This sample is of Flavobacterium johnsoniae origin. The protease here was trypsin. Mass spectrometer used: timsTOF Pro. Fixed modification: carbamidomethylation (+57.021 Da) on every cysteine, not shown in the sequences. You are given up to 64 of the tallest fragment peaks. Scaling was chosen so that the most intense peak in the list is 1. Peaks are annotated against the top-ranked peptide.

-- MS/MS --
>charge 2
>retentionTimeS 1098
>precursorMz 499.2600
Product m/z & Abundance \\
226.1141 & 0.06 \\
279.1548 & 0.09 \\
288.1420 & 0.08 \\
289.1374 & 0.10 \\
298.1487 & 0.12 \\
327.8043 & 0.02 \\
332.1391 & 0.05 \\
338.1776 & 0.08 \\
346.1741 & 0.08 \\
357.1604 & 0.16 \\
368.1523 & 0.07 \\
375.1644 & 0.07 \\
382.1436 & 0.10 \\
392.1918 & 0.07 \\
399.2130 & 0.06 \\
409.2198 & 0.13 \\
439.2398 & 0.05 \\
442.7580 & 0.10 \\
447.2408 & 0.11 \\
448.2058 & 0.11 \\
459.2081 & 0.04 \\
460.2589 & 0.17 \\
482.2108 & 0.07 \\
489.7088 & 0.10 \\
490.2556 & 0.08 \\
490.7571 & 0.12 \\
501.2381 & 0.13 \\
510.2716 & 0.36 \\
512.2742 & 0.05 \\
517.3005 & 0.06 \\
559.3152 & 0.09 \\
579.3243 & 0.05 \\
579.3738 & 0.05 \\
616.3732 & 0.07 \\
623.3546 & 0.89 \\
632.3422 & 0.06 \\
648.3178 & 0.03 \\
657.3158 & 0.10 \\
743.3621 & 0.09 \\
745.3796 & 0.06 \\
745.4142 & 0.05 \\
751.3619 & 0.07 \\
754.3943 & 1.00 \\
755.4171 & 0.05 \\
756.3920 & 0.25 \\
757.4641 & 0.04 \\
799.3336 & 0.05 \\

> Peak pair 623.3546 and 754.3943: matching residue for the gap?
It works out to 131.0397, which fits methionine (M) (residue mass 131.0405).

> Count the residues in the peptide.
8 residues in total.

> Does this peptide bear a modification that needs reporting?
None.

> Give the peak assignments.
y2 +YR: 338.1776
y3 +A: 409.2198
y4 +T: 510.2716
y5 +I: 623.3546
y6 +M: 754.3943
b3 +DKM: 375.1644
y3-NH3: 392.1918
b2-H2O: 226.1141
b3-H2O: 357.1604
prec-H2O^2: 490.2556

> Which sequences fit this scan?
DKMITAYR - firm

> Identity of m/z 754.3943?
m/z 754.3943 is due to y6, that is, the last 6 residues (MITAYR), charge 1+.

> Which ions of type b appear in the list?
b3.